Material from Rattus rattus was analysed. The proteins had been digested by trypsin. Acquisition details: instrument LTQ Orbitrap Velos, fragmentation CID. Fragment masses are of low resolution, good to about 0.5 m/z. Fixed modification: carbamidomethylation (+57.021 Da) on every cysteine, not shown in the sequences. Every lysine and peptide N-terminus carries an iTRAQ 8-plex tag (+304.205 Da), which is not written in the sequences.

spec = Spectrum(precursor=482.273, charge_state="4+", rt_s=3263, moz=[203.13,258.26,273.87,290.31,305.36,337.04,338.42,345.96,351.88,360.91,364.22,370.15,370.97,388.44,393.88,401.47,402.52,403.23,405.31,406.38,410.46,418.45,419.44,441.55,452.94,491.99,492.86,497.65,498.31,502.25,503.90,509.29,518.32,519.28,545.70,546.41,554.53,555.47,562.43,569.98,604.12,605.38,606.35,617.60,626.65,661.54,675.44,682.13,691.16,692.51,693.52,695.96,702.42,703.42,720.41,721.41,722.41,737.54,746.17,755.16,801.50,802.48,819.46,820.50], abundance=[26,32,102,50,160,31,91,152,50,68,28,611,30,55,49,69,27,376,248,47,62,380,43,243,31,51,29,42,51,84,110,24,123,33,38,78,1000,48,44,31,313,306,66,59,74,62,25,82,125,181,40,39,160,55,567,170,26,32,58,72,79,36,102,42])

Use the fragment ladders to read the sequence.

The precursor sits at m/z 482.273 with charge 4+, so the neutral mass is 1925.063 Da.

Here is the y series, read from the C-terminus and starting from water plus a proton (19.018):
y2 290.31: +271.29 = a gap that may be D + R (this step gives no order)
y3 405.31: +115.00 = D
y4 518.32: +113.01 = L/I
y5 605.38: +87.06 = S
y6 720.41: +115.03 = D
y7 819.46: +99.05 = V
From the end of the y ladder to the whole peptide (MH+): 1106.61 = an open gap

The b ions, taken from the N-terminus, build up from a proton (1.007):
b1 418.45: +417.44 = L/I with the terminal +304.21
b2 546.41: +127.96 = Q
b3 675.44: +129.03 = E

Between the cleavages of b 675.44 and y 819.46, by the precursor mass: 432.18 = K(+304.21)

Combined: LQEKVDSLD[gap 271.29]. These steps give only the mass of each gap. L stands for leucine or isoleucine, which have the same mass.

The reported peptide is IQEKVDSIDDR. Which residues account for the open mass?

DR accounts for the 271.29 gap (calc. 271.128).
Calculated mass 1925.068 Da; observed 1925.063 Da.

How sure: 99%
Marked peaks: 290.31 y2, 405.31 y3, 518.32 y4, 605.38 y5, 720.41 y6, 360.91 y6(2+), 819.46 y7, 410.46 y7(2+), 691.16 y9(2+), 755.16 y10(2+), 503.90 y10(3+), 418.45 b1, 546.41 b2, 273.87 b2(2+), 675.44 b3, 338.42 b3(2+), 554.53 b4(2+), 604.12 b5(2+), 661.54 b6(2+), 702.42 y6-H2O, 682.13 y9-H2O(2+), 406.38 y3+i, 419.44 b1+i, 519.28 y4+i, 606.35 y5+i, 703.42 y6-H2O+i, 721.41 y6+i, 820.50 y7+i